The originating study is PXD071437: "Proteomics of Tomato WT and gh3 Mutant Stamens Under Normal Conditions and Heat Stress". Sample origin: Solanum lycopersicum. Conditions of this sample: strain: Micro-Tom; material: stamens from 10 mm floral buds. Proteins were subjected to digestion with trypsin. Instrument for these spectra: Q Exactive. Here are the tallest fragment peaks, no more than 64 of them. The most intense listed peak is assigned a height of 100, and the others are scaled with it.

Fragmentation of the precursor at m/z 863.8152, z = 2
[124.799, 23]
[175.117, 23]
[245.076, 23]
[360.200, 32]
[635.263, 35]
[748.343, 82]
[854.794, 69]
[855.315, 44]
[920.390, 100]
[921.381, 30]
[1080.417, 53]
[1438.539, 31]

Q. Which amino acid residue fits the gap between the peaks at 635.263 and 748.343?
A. The step is 113.080; leucine or isoleucine (L/I) has residue mass 113.084 and matches it.

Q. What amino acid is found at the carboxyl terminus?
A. Arginine, i.e. R.

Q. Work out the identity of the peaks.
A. 175.117 (y1), 360.200 (y3), 635.263 (y5), 748.343 (y6), 920.390 (y8), 1080.417 (y9), 1438.539 (y12), 855.315 (precursor-NH3++), 245.076 (int. DE)

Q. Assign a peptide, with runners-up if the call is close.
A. QC[Carbamidomethyl]DENC[Carbamidomethyl]GDLC[Carbamidomethyl]DNAR
ID confidence: firm, 99%

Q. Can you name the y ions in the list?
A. y1, y3, y5, y6, y8, y9 and y12.